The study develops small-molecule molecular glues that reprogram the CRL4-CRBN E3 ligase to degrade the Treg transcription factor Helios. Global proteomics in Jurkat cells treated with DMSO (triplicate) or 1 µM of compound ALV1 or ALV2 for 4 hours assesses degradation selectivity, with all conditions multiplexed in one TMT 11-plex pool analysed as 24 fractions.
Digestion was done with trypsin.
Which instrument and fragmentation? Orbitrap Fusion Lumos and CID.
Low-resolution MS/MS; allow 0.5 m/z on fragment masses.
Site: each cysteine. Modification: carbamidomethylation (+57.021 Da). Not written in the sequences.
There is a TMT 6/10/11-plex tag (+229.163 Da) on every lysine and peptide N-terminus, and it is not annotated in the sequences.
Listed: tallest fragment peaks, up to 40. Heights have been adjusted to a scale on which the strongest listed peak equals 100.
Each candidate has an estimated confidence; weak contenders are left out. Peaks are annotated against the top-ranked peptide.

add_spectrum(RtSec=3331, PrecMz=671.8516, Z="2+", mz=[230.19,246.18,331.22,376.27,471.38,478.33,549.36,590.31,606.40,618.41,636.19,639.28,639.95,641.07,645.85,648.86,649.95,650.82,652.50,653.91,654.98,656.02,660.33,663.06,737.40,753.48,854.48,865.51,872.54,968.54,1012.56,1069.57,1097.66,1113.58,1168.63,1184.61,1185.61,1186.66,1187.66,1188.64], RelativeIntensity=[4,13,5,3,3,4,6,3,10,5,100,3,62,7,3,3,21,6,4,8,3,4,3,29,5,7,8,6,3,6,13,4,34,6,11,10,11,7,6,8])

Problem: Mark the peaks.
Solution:
* 1097.66 = b(7)
* 663.06 = precursor-H2O++
* 1012.56 = y(8)
* 246.18 = y(2)
* 1168.63 = b(8)
* 606.40 = b(3)
* 854.48 = b(5)
* 753.48 = b(4)
* 865.51 = y(7)
* 968.54 = b(6)
* 737.40 = y(6)
* 331.22 = b(1)
* 478.33 = b(2)
* 1069.57 = a(7)
* 471.38 = y(4)-H2O
* 590.31 = y(5)

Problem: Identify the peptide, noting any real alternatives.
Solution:
1. TFQFTNEAR	99%

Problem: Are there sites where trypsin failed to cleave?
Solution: Zero.

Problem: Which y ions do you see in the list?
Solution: y2, y5, y6, y7 and y8.